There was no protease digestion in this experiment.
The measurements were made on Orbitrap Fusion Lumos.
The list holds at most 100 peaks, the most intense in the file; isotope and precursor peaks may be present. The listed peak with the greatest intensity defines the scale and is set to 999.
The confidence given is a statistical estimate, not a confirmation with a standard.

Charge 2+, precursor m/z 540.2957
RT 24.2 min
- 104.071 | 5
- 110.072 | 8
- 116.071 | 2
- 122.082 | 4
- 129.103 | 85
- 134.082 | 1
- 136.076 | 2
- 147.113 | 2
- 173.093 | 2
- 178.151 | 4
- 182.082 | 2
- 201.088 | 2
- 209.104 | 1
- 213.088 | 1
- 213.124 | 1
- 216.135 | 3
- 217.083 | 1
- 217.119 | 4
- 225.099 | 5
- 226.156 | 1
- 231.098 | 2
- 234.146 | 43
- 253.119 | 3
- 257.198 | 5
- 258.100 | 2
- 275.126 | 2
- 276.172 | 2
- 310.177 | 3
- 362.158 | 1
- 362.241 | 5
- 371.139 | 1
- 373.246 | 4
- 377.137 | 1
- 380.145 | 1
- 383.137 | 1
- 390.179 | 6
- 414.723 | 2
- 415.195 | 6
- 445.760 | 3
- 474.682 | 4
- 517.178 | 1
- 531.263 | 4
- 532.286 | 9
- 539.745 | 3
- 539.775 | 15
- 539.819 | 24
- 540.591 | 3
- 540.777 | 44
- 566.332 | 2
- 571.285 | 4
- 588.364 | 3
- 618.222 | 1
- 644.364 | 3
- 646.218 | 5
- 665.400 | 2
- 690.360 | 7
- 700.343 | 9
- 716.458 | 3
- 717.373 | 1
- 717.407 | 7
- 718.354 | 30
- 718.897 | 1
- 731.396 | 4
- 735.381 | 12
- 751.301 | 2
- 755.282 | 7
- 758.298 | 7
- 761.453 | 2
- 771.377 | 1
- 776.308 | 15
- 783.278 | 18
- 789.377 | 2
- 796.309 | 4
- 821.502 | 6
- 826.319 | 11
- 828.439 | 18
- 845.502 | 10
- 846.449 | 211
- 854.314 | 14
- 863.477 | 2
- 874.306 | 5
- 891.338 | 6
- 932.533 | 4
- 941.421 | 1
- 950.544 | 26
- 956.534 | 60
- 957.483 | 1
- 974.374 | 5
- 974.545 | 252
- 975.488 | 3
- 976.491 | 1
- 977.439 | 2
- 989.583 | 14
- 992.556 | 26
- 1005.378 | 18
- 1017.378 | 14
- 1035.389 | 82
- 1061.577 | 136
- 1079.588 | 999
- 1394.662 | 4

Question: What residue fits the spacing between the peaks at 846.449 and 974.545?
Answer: A difference of 128.096 is observed; it matches lysine (K), residue mass 128.095.

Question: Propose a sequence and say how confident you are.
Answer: EERVGFKKS
Confidence: firm, 99%

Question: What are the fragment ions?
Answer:
| m/z | ion |
|---|---|
| 216.135 | y2-H2O+ |
| 217.119 | y2-NH3+ |
| 231.098 | a2+ |
| 234.146 | y2+ |
| 362.241 | y3+ |
| 414.723 | b7-H2O++ |
| 415.195 | b3+ |
| 566.332 | y5+ |
| 571.285 | b5+ |
| 665.400 | y6+ |
| 690.360 | a6+ |
| 700.343 | b6-H2O+ |
| 718.354 | b6+ |
| 821.502 | y7+ |
| 828.439 | b7-H2O+ |
| 846.449 | b7+ |
| 932.533 | y8-H2O+ |
| 950.544 | y8+ |
| 956.534 | b8-H2O+ |
| 974.545 | b8+ |
| 1079.588 | precursor+ |

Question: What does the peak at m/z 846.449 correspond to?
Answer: For m/z 846.449, the assignment is b7+: the first 7 residues (EERVGFK), charge 1+.